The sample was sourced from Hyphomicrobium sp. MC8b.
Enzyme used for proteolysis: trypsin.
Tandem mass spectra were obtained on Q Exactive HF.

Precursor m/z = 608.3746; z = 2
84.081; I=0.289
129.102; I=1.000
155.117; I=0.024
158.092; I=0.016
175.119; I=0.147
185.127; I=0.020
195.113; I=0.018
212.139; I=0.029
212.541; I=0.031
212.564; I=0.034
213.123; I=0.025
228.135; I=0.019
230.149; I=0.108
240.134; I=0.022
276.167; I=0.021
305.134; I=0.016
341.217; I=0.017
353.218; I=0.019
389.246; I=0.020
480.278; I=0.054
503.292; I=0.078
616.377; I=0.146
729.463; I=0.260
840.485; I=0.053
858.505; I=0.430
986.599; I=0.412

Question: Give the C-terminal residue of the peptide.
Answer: Arginine, R.

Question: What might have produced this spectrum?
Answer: TKKEILNLTR
Match probability: 99%

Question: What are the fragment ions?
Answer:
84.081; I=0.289 imm(K-NH3)
129.102; I=1.000 none
155.117; I=0.024 none
158.092; I=0.016 y1-NH3
175.119; I=0.147 y1
185.127; I=0.020 none
195.113; I=0.018 none
212.139; I=0.029 b2-H2O
212.541; I=0.031 none
212.564; I=0.034 none
213.123; I=0.025 b2-NH3
228.135; I=0.019 int. LN
230.149; I=0.108 b2
240.134; I=0.022 none
276.167; I=0.021 y2
305.134; I=0.016 none
341.217; I=0.017 b3-NH3
353.218; I=0.019 none
389.246; I=0.020 y3
480.278; I=0.054 none
503.292; I=0.078 y4
616.377; I=0.146 y5
729.463; I=0.260 y6
840.485; I=0.053 y7-H2O
858.505; I=0.430 y7
986.599; I=0.412 y8

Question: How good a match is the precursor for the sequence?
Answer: Theoretical m/z = 608.3746, thus error = 0.0 ppm.

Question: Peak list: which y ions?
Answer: y1, y2, y3, y4, y5, y6, y7 and y8.

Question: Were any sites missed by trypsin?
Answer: The count is 2, after K2 and K3.